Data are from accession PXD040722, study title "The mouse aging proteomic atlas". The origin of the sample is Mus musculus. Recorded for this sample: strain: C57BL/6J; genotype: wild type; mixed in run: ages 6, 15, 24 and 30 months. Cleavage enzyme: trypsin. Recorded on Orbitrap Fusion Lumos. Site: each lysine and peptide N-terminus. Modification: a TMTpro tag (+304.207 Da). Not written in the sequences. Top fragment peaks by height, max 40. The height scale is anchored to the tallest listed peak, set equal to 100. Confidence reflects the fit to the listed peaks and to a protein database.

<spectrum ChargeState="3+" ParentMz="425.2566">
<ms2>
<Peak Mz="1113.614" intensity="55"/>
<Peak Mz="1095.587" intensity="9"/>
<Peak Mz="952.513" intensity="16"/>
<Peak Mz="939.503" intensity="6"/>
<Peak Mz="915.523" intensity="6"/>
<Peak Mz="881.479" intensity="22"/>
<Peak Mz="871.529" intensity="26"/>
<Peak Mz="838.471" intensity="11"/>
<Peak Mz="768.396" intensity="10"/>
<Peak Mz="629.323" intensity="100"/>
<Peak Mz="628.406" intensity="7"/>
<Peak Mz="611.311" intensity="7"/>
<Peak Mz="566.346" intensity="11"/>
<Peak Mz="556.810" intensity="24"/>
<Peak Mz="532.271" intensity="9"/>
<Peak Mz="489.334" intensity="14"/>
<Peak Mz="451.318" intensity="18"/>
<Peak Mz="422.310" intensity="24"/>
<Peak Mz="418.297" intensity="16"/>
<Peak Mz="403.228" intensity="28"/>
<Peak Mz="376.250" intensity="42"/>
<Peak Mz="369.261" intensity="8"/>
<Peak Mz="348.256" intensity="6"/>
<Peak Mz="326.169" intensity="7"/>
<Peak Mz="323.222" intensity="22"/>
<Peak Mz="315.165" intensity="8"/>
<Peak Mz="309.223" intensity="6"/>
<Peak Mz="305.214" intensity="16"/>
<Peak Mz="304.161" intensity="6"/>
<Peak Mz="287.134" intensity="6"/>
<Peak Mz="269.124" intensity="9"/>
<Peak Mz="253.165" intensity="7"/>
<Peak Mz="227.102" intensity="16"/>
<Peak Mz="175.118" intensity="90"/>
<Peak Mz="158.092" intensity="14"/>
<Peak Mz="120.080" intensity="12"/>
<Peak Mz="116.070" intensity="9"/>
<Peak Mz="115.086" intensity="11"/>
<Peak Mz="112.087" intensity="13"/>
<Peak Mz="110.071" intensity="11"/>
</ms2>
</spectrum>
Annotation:
175.118 → y1 +R
304.161 → y2 +E
403.228 → y3 +V
532.271 → y4 +E
629.323 → y5 +P
315.165 → y5++
376.250 → b1 +A
489.334 → b2 +L
323.222 → b3++ +R
871.529 → b5 +PE
158.092 → y1-NH3
287.134 → y2-NH3
611.311 → y5-H2O
768.396 → y6-NH3
881.479 → y7-NH3
628.406 → b3-NH3
348.256 → a1
227.102 → internal PE
326.169 → internal PEV
112.087 → R-NH3 immonium
305.214 → whole tag
Ranked matches:
1. ALRPEVER | 99%
Mods: only the fixed ones; Formula: C49[13C]7H97N15[15N]2O16; Monoisotopic mass: 1272.7475 Da; Mass error: +0.4 ppm; Cleavages seen: 7 of 7; From protein: Dystonin (Dst, Q91ZU6); Species: Mus musculus; Measured neutral mass: 1272.748 Da